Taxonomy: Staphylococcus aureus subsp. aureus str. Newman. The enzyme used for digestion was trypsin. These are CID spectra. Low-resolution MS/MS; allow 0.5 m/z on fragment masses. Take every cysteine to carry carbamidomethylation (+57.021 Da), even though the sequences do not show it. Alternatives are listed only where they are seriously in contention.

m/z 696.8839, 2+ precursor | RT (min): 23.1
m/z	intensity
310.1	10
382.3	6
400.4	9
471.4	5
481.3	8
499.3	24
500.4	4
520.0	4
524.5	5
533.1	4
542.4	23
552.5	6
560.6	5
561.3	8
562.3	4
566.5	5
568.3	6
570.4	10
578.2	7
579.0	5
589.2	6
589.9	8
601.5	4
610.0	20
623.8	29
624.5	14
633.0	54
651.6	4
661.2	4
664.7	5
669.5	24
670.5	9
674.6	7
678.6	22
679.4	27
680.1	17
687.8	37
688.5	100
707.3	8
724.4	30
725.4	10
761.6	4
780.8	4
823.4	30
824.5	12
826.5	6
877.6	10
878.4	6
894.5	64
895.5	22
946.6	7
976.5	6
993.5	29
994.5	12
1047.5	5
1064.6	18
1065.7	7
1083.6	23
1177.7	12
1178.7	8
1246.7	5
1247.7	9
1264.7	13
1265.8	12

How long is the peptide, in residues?
Number of residues: 12.

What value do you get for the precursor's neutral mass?
A neutral mass of 1391.753 Da follows from (m/z − 1.00728) × 2.

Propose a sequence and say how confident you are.
1) KSLAVAVYNHYK	secure

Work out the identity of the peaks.
310.1 [y2], 561.3 [y4], 724.4 [y5], 823.4 [y6], 894.5 [y7], 993.5 [y8], 1064.6 [y9], 1177.7 [y10], 1264.7 [y11], 633.0 [y11++], 400.4 [b4], 499.3 [b5], 570.4 [b6], 669.5 [b7], 946.6 [b9], 1083.6 [b10], 707.3 [y5-NH3], 976.5 [y8-NH3], 1047.5 [y9-NH3], 1247.7 [y11-NH3], 382.3 [b4-H2O], 481.3 [b5-H2O], 552.5 [b6-H2O], 651.6 [b7-H2O], 471.4 [a5], 542.4 [a6 or b10++], 687.8 [p-H2O++], 500.4 [b5 isotope], 670.5 [b7 isotope], 725.4 [y5 isotope], 824.5 [y6 isotope], 895.5 [y7 isotope], 994.5 [y8 isotope], 1178.7 [y10 isotope], 1265.8 [y11 isotope]

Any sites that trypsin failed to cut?
Yes, 1; the enzyme did not cut after K1.

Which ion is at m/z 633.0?
The ion at m/z 633.0 is y11++, corresponding to the last 11 residues (SLAVAVYNHYK), charge 2+.

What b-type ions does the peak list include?
b4, b5, b6, b7, b9 and b10.

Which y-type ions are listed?
y2, y4, y5, y6, y7, y8, y9, y10 and y11.